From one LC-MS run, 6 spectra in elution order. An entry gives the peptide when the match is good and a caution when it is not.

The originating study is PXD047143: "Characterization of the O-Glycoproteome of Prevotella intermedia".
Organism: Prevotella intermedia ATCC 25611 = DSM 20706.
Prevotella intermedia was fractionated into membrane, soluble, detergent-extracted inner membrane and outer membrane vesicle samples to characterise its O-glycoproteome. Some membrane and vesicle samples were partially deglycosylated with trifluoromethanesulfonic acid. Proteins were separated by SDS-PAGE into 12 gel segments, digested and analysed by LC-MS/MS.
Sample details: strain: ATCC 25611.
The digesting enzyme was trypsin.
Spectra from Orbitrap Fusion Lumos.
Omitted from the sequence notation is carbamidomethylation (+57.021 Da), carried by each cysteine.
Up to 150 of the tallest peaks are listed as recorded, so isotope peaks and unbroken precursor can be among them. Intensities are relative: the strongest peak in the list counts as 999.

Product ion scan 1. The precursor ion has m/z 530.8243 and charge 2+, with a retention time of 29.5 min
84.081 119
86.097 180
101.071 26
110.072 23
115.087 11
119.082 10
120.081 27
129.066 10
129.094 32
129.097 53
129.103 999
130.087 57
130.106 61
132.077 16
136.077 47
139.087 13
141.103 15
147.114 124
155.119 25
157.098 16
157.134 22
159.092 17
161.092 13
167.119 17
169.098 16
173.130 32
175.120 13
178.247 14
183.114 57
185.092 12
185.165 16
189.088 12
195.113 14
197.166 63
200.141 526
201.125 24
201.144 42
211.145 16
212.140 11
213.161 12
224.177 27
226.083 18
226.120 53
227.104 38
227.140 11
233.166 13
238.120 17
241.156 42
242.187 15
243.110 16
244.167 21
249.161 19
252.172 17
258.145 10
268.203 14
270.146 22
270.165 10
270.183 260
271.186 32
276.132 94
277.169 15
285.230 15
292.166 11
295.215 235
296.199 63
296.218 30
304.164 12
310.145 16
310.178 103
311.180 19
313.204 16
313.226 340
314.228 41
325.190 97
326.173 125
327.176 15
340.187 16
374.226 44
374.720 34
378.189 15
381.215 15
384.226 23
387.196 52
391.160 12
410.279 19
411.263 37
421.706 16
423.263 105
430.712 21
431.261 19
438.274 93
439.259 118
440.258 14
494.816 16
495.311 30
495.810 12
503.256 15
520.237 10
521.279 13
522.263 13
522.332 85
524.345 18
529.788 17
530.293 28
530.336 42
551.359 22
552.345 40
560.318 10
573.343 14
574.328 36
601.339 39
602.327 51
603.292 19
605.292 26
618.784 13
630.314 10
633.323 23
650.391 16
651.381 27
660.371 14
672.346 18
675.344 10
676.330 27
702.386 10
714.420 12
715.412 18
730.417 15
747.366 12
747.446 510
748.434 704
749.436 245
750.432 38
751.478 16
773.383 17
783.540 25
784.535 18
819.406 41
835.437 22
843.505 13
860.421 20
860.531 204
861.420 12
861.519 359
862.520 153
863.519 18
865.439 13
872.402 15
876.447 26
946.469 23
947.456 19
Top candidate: AKLPQ[+0.9840]VIYK
How sure: almost certain
Observed mass: 1059.634 Da
Ions assigned:
147.114	y1
310.178	y2
423.263	y3
522.332	y4
651.381	y5
748.434	y6
374.720	y6++
861.519	y7
431.261	y7++
495.311	y8++
200.141	b2
313.226	b3
410.279	b4
270.165	b5++
751.478	b7
129.103	y1-H2O
130.087	y1-NH3
292.166	y2-H2O
183.114	b2-NH3
295.215	b3-H2O
296.199	b3-NH3
285.230	a3
185.165	int(VI-CO)
211.145	int(LP)
213.161	int(VI)
227.104	int(PQ[+0.9840])
242.187	int(KL)
326.173	int(PQ[+0.9840]V)
340.187	int(LPQ[+0.9840])
439.259	int(LPQ[+0.9840]V)
602.327	int(PQ[+0.9840]VIY)
84.081	imm K-NH3
86.097	imm L/I
136.077	imm Y
130.106	y1-H2O iso1
201.144	b2 iso1
296.218	b3-H2O iso1
311.180	y2 iso1
314.228	b3 iso1
327.176	int(PQ[+0.9840]V) iso1
440.258	int(LPQ[+0.9840]V) iso1
495.810	y8++ iso1
749.436	y6 iso1
862.520	y7 iso1
863.519	y7 iso2

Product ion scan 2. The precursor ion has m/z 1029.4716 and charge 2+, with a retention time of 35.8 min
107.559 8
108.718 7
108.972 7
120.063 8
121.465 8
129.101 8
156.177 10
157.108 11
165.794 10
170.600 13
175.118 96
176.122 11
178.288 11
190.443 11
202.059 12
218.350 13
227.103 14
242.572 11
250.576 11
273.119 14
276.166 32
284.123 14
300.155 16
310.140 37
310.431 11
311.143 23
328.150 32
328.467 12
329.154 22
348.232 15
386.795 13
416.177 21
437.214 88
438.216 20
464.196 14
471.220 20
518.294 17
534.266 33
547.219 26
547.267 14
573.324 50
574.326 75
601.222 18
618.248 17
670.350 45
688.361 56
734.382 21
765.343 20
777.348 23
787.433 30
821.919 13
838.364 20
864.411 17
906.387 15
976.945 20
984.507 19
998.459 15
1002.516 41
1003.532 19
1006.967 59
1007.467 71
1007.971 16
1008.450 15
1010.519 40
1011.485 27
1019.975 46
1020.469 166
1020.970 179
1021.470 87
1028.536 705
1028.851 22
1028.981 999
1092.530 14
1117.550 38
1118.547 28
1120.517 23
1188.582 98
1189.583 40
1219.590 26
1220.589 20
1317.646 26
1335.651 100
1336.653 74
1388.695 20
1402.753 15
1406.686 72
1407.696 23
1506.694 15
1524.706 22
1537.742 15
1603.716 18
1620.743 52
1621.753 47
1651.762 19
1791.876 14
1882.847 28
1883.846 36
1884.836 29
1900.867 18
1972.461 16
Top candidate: RFTENEETIVTANDFDR via the M+1 peak
How sure: highly likely
Observed mass: 2056.929 Da (M+1 peak)
Ions assigned:
175.118	y1
437.214	y3
838.364	y7
1900.867	y16
534.266	b4
777.348	b6
906.387	b7
1120.517	b9
1219.590	b10
1620.743	b14
1882.847	b16
157.108	y1-H2O
273.119	y2-NH3
1883.846	y16-NH3
1603.716	b14-NH3
1092.530	a9
1019.975	prec-H2O++
1020.469	prec-NH3++
1028.981	prec++
176.122	y1 iso1
438.216	y3 iso1
1020.970	prec-NH3++ iso1
1021.470	prec-NH3++ iso2
1220.589	b10 iso1
1621.753	b14 iso1
1884.836	y16-NH3 iso1

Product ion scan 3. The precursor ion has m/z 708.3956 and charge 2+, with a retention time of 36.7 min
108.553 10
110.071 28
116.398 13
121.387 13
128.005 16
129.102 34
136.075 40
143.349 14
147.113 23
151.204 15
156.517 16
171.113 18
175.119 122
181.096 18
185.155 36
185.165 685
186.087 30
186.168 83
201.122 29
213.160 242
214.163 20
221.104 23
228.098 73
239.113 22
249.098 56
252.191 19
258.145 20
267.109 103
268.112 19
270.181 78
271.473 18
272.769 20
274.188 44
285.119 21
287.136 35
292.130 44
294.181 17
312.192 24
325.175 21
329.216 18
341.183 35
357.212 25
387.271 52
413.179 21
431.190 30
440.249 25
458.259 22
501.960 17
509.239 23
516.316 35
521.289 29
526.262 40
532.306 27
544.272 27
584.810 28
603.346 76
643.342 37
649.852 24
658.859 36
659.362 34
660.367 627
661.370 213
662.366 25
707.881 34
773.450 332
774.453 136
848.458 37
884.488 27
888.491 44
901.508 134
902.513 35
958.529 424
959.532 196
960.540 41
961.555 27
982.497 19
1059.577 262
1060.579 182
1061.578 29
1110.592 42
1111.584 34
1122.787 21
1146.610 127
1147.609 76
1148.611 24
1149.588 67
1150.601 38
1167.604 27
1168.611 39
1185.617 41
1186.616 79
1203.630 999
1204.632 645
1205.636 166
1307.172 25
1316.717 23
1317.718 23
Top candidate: VIGSTGQIGSELVR
How sure: almost certain
Observed mass: 1414.777 Da
Ions assigned:
175.119	y1
274.188	y2
387.271	y3
516.316	y4
603.346	y5
660.367	y6
773.450	y7
901.508	y8
958.529	y9
1059.577	y10
1146.610	y11
1203.630	y12
1316.717	y13
658.859	y13++
213.160	b2
270.181	b3
357.212	b4
458.259	b5
643.342	b7
884.488	y8-NH3
521.289	y10-H2O++
1185.617	y12-H2O
1186.616	y12-NH3
649.852	y13-H2O++
440.249	b5-H2O
185.165	a2
329.216	a4
171.113	int(IG)
186.087	int(GQ)
258.145	int(IGS)
287.136	int(TGQ)
186.168	a2 iso1
214.163	b2 iso1
659.362	y13++ iso1
661.370	y6 iso1
774.453	y7 iso1
902.513	y8 iso1
959.532	y9 iso1
960.540	y9 iso2
1060.579	y10 iso1
1061.578	y10 iso2
1147.609	y11 iso1
1148.611	y11 iso2
1204.632	y12 iso1
1205.636	y12 iso2
1317.718	y13 iso1

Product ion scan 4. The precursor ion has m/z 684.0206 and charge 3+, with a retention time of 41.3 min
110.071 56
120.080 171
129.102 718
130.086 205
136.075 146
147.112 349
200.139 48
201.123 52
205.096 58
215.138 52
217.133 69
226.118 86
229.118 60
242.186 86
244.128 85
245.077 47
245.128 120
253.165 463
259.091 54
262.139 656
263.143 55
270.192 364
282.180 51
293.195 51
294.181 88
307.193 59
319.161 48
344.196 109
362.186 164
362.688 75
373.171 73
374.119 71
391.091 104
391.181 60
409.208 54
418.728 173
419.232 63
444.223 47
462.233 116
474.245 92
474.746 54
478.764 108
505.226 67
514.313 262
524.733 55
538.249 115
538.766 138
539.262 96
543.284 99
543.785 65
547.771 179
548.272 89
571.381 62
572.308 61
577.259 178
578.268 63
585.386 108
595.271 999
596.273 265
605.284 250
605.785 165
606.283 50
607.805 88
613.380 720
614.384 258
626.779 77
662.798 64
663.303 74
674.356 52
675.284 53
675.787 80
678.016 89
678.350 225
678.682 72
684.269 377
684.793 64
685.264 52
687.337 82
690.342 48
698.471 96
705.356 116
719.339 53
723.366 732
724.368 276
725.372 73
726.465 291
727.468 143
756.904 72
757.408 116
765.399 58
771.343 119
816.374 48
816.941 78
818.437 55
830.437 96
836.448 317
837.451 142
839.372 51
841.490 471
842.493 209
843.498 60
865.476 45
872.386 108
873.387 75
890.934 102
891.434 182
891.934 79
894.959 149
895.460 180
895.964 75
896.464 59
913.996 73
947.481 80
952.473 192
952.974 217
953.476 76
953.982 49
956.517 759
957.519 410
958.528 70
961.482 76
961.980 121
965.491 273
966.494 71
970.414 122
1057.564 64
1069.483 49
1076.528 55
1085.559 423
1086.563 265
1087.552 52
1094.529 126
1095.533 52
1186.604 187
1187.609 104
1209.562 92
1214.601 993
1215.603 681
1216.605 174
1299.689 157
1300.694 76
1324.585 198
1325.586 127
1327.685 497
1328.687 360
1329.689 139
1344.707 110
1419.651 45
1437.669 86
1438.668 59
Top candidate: IRPFVLDDEEIKGFEDK
How sure: almost certain
Observed mass: 2049.040 Da
Ions assigned:
147.112	y1
262.139	y2
391.181	y3
538.249	y4
595.271	y5
723.366	y6
362.186	y6++
836.448	y7
418.728	y7++
965.491	y8
1094.529	y9
547.771	y9++
1209.562	y10
605.284	y10++
1324.585	y11
662.798	y11++
1437.669	y12
719.339	y12++
890.934	y15++
270.192	b2
514.313	b4
613.380	b5
307.193	b5++
726.465	b6
841.490	b7
956.517	b8
478.764	b8++
1085.559	b9
543.284	b9++
1214.601	b10
607.805	b10++
1327.685	b11
756.904	b13++
830.437	b14++
894.959	b15++
952.473	b16++
129.102	y1-H2O
130.086	y1-NH3
244.128	y2-H2O
373.171	y3-H2O
577.259	y5-H2O
705.356	y6-H2O
818.437	y7-H2O
947.481	y8-H2O
474.245	y8-H2O++
1076.528	y9-H2O
538.766	y9-H2O++
1419.651	y12-H2O
253.165	b2-NH3
585.386	a5
698.471	a6
1057.564	a9
1186.604	a10
1299.689	a11
678.016	prec-H2O+++
678.350	prec-NH3+++
201.123	int(LD-CO)
205.096	int(GF)
217.133	int(PF-CO)
229.118	int(LD)
242.186	int(IK)
245.077	int(DE)
245.128	int(PF)
259.091	int(EE)
344.196	int(PFV)
374.119	int(DEE)
462.233	int(KGFE)
572.308	int(PFVLD)
687.337	int(PFVLDD)
120.080	imm F
263.143	y2 iso1
362.688	y6++ iso1
419.232	y7++ iso1
474.746	y8-H2O++ iso1
539.262	y9-H2O++ iso1
543.785	b9++ iso1
548.272	y9++ iso1
578.268	y5-H2O iso1
596.273	y5 iso1
605.785	y10++ iso1
606.283	y10++ iso2
614.384	b5 iso1
663.303	y11++ iso1
678.682	prec-NH3+++ iso1
724.368	y6 iso1
725.372	y6 iso2
727.468	b6 iso1
757.408	b13++ iso1
837.451	y7 iso1
842.493	b7 iso1
843.498	b7 iso2
891.434	y15++ iso1
891.934	y15++ iso2
895.460	b15++ iso1
895.964	b15++ iso2
896.464	b15++ iso3
952.974	b16++ iso1
953.476	b16++ iso2
953.982	b16++ iso3
957.519	b8 iso1
958.528	b8 iso2
966.494	y8 iso1
1086.563	b9 iso1
1095.533	y9 iso1
1187.609	a10 iso1
1215.603	b10 iso1
1216.605	b10 iso2
1300.694	a11 iso1
1325.586	y11 iso1
1328.687	b11 iso1
1329.689	b11 iso2
1438.668	y12 iso1

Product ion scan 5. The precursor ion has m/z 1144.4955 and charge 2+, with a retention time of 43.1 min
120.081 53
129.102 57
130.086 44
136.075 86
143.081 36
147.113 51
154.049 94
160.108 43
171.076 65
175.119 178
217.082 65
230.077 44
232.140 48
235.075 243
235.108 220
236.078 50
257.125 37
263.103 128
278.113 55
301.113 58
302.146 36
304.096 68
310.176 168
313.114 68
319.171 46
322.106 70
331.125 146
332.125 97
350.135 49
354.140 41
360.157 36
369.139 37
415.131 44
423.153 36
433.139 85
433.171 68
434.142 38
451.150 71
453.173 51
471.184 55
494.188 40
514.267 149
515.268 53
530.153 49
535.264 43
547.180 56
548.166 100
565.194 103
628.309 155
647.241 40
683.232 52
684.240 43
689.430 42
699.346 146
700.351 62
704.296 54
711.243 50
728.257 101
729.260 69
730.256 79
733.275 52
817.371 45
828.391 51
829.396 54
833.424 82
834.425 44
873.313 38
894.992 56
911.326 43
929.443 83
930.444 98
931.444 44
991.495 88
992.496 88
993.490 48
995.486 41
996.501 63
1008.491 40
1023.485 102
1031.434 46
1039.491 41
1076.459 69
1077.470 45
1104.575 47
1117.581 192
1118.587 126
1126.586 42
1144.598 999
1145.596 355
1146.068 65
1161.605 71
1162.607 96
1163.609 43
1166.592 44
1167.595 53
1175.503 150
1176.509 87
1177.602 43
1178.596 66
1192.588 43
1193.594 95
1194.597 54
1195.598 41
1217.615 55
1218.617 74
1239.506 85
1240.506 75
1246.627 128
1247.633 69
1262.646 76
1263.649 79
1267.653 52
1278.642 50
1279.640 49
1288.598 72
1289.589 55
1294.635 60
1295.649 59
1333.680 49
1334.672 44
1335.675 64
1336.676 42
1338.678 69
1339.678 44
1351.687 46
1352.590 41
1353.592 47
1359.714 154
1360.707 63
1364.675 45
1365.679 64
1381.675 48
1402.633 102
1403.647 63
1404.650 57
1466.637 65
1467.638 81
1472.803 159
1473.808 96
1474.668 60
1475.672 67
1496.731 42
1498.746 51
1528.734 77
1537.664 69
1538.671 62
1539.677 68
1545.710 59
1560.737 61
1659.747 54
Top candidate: DFSTDSGAANIMM[+15.9949]TEANGFYK via the M+2 peak
How sure: more likely than not
Other contenders: DFSTDSGAANIM[+15.9949]MTEANGFYK via the M+2 peak (less likely)
The peaks do not settle the modification site.
Observed mass: 2286.976 Da (M+2 peak)
Ions assigned for the leading candidate:
147.113	y1
310.176	y2
514.267	y4
628.309	y5
699.346	y6
828.391	y7
929.443	y8
817.371	y15++
263.103	b2
350.135	b3
129.102	y1-H2O
130.086	y1-NH3
433.171	b4-H2O
235.108	a2
257.125	int(AAN)
331.125	int(DSGA)
120.081	imm F
136.075	imm Y
515.268	y4 iso1
700.351	y6 iso1
829.396	y7 iso1
930.444	y8 iso1
931.444	y8 iso2

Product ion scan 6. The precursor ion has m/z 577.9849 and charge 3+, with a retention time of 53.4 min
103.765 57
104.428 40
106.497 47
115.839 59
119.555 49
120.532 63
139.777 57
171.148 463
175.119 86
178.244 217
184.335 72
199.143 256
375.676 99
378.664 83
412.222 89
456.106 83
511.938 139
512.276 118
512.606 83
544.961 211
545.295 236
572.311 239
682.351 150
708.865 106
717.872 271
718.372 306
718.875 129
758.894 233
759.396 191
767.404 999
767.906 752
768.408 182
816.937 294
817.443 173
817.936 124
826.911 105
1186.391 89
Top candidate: VVVAEQNLGQLAALLR and a calcium ion in place of two protons (+37.947 Da), position not fixed by the fragments
How sure: about even
Observed mass: 1730.933 Da
Ions assigned:
175.119	y1
682.351	y12++
717.872	y13++
767.404	y14++
511.938	y14+++
816.937	y15++
544.961	y15+++
199.143	b2
708.865	y13-H2O++
758.894	y14-NH3++
171.148	a2
572.311	prec-NH3+++
512.276	y14+++ iso1
512.606	y14+++ iso2
545.295	y15+++ iso1
718.372	y13++ iso1
718.875	y13++ iso2
759.396	y14-NH3++ iso1
767.906	y14++ iso1
768.408	y14++ iso2
817.443	y15++ iso1